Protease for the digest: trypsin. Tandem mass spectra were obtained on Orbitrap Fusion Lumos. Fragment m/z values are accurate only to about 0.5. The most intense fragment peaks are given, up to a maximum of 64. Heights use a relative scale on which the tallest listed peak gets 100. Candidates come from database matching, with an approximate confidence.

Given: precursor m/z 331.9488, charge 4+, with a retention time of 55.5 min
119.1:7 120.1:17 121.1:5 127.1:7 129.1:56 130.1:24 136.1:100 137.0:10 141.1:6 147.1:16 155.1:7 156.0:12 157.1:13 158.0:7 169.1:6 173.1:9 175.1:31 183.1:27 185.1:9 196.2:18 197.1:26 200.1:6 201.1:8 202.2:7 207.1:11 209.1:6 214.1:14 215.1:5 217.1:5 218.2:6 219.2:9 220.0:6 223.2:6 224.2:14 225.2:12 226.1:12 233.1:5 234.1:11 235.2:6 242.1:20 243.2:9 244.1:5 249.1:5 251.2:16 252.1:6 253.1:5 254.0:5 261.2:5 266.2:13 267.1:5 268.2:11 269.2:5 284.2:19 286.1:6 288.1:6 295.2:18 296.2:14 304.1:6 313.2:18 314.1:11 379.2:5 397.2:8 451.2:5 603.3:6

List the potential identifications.
* QLAYPINKLHK | firm, 99%

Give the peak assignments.
  129.1 y1-18
  136.1 imm Y
  147.1 y1
  214.1 a2 or y5(3+)
  242.1 b2
  266.2 y2-18
  284.2 y2
  295.2 b3-18
  313.2 b3
  397.2 y3

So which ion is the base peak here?
m/z 136.1: imm Y, the immonium ion of tyrosine.

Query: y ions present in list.
y1, y2 and y3.

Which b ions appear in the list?
b2 and b3.